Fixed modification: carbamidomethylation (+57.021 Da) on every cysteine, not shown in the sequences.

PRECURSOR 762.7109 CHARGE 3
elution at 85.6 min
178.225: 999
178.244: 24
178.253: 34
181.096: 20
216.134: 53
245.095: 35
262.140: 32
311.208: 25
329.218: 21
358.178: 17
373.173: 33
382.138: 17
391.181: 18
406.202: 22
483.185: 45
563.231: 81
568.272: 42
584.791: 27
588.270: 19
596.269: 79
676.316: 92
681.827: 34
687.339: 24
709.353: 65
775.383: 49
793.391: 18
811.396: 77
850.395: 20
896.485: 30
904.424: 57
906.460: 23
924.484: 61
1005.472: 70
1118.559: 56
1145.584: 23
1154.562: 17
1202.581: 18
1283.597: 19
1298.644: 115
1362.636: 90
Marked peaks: y2 at 262.140, y3 at 391.181, y5 at 563.231, y6 at 676.316, y7 at 775.383, y8 at 904.424, y9 at 1005.472, y10 at 1118.559, y12 at 1362.636, y12²⁺ at 681.827, b2 at 216.134, b3 at 329.218, b7 at 811.396, b7²⁺ at 406.202, b8 at 924.484, b10²⁺ at 584.791, y3-H2O at 373.173, y4-NH3²⁺ at 245.095, y12-CH4SO at 1298.644, b3-H2O at 311.208, b7-H2O at 793.391, b8-H2O at 906.460, a8 at 896.485, int. IPM(+15.99) at 358.178, int. EDH at 382.138, int. TEDH at 483.185, int. PM(+15.99)LTE at 588.270, int. PM(+15.99)LTEV at 687.339
Putative peptide: SKLTEDHIPM(+15.99)LTEVLGDEDK - 99%
Modified residues: oxidation on M10
Precursor error: +0.5 ppm
Matched intensity: 48%
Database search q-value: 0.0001
Precursor neutral mass: 2285.111 Da
Order taken from the database: S1-K2, T4-H7, P9-M10, G16-D17, D19-K20

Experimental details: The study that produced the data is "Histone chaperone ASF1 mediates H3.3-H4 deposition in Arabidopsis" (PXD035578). The sample is from Arabidopsis thaliana. Sample details: strain: Col-0; method: IP-MS, 140 min gradient, Orbitrap. Proteins were subjected to digestion with trypsin. Fragmentation used: HCD.